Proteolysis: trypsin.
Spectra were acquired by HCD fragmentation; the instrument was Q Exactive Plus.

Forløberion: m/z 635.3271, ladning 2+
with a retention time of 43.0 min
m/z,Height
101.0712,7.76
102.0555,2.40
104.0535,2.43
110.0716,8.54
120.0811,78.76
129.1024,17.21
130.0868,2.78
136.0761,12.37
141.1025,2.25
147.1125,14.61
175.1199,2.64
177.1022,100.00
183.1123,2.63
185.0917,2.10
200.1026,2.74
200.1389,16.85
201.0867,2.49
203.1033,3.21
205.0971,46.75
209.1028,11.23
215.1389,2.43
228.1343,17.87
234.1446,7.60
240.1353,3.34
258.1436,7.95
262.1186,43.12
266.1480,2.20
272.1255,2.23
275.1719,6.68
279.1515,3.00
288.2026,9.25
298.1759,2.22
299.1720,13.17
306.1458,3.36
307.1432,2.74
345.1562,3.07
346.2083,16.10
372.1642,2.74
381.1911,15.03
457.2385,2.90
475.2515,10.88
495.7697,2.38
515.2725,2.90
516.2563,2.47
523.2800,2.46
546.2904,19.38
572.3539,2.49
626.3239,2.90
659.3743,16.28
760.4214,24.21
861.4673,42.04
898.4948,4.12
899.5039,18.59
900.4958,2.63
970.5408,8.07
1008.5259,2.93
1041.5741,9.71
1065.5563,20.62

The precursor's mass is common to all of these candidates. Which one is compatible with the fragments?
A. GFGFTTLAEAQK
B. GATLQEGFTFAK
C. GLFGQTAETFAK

A fits best. Ion types: b and y; matched: 12 for A, 1 for B and 1 for C.

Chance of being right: 99%
Interpreted peaks:
y1 147.1125
y2 275.1719
y3 346.2083
y4 475.2515
y5 546.2904
y6 659.3743
y7 760.4214
y8 861.4673
y9 1008.5259
y10 1065.5563
b2 205.0971
b3 262.1186
y1-18 129.1024
y1-17 130.0868
y2-17 258.1436
y4-18 457.2385
y9-18(2+) 495.7697
a2 177.1022
prec-18(2+) 626.3239
internal-TT-18 185.0917
internal-AQ 200.1026
internal-AE 201.0867
internal-TT 203.1033
internal-TL 215.1389
internal-AEA 272.1255
internal-GFT 306.1458
immonium Q 101.0712
immonium E 102.0555
immonium F 120.0811